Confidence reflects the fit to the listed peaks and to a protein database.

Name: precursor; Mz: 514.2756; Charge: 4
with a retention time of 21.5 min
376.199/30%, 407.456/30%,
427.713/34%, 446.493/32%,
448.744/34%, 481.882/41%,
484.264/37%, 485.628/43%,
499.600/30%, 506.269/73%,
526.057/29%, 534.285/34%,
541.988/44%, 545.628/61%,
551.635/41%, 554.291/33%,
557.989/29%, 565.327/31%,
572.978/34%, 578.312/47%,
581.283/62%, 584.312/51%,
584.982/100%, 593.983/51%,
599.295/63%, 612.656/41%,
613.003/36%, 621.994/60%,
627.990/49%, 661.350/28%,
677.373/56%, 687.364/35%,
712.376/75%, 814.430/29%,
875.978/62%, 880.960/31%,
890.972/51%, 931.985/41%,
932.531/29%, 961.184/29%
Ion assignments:
b(6) 712.376
b(5) 599.295
b(5)-H2O 581.283
b(17)-NH3 2+ 931.985
b(16)-H2O 2+ 880.960
What it could be: {"EQRANLTFSKGGSRFVTVG": "weak"}
Observed mass: 2053.073 Da

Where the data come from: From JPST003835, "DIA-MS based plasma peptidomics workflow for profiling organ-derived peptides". In terms of species, the sample is from Mus musculus. Sample conditions: material: hippocampus; extract: endogenous peptide extract. The workflow contained no protease digestion step. Instrument: timsTOF HT.